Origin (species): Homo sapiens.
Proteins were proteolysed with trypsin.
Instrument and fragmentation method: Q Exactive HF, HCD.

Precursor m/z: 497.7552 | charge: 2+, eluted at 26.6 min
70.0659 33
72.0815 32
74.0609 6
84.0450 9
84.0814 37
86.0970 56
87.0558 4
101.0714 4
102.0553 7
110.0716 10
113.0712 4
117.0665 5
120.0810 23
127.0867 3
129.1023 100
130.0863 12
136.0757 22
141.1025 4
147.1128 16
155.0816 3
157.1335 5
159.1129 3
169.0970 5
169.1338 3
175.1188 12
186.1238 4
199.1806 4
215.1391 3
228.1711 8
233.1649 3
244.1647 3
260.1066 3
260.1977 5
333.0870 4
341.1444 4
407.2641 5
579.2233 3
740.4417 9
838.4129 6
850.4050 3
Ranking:
* (+57.02)-VGDC(+57.02)VFIK (fair)
Measured neutral mass: 993.496 Da
Matched peaks:
V immonium	72.0815
K-NH3 immonium	84.0814
L/I immonium	86.0970
F immonium	120.0810
a(1)	129.1023
y(1)-NH3	130.0863
y(1)	147.1128
a(2)	186.1238
internal C(+57.02)V	260.1066
y(2)	260.1977
internal GDC(+57.02)	333.0870
y(3)	407.2641
y(7)	838.4129